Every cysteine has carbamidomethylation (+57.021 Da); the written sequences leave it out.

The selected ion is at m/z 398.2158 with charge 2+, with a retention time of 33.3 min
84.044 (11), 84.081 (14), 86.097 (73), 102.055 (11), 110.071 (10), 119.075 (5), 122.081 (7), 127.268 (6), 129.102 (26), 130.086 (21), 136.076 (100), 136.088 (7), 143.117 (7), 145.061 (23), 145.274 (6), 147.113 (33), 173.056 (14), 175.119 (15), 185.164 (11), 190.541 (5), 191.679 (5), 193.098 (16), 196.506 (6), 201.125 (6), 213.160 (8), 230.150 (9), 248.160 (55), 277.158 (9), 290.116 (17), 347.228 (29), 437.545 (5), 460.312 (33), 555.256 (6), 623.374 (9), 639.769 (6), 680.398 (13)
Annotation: 147.113 y1 +K | 248.160 y2 +T | 347.228 y3 +V | 460.312 y4 +L | 623.374 y5 +Y | 680.398 y6 +G | 173.056 b2 +DG | 129.102 y1-H2O | 130.086 y1-NH3 | 230.150 y2-H2O | 145.061 a2 | 185.164 int LV-CO | 213.160 int LV | 84.081 imm. K-NH3 | 86.097 imm. L/I | 136.076 imm. Y
Ranked matches:
1. DGYLVTK (confidence 99%)
Chemical formula: C36H58N8O12
Theoretical neutral mass: 794.4174 Da
Bond coverage: 6 of 6
Protein: Succinate-semialdehyde dehydrogenase (gabD, Q1LG97)
Protein positions: 464-470
Observed mass: 794.417 Da

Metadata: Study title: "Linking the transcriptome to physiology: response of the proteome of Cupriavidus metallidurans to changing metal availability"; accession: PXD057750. The sample analysed here came from Cupriavidus metallidurans CH34. Cupriavidus metallidurans CH34 and its plasmid-free derivative AE104 were challenged with a toxic metal mix or starved of metals with EDTA and compared with untreated controls. Label-free bottom-up proteomics measured the proteome changes after 3 hours (1.5 cell duplications), in soluble and membrane fractions. Conditions of this sample: medium: Tris-buffered mineral salt medium with sodium gluconate. The protein sample was treated with trypsin for digestion. Fragment spectra were generated by HCD and measured on Orbitrap Exploris 480.